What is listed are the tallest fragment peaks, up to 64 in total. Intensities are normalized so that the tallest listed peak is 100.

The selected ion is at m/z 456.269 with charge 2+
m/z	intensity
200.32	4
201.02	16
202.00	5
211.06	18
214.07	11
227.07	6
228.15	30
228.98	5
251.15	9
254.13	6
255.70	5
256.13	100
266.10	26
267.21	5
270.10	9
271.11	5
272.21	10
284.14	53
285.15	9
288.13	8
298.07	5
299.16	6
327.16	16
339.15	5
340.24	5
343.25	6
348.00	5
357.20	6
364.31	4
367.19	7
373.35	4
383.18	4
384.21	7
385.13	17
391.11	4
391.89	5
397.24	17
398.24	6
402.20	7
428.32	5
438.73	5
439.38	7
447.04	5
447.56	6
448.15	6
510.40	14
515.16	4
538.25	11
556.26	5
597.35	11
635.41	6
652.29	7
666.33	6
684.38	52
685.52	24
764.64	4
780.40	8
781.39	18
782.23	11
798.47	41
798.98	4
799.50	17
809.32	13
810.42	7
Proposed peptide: LNSSLIHK (near certain)
Modified residues: none; Chemical formula: C40H70N12O12; Calculated mass: 910.5236 Da; Bonds covered: 6 of 7; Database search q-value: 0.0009; Precursor neutral mass: 910.523 Da
Interpreted peaks:
211.06: b2-NH3
228.15: b2
256.13: y4 2+
266.10: y2-H2O
284.14: y2
298.07: b3-NH3
384.21: b4-H2O
385.13: b4-NH3
397.24: y3
398.24: y3 iso1
402.20: b4
510.40: y4
597.35: y5
666.33: y6-H2O
684.38: y6
685.52: y6 iso1
780.40: y7-H2O
781.39: y7-NH3
782.23: y7-NH3 iso1
798.47: y7

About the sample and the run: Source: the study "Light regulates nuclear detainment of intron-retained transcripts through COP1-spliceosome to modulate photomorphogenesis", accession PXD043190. The biological material was derived from Arabidopsis thaliana. Conditions of this sample: genotype: DCS5 overexpression (YFP tag); treatment: immunoprecipitation bait DCS5 (YFP tag). Digestion enzyme: trypsin. How were the spectra acquired? On Orbitrap Fusion, using HCD. The fragment scans are low resolution (about ±0.5 m/z).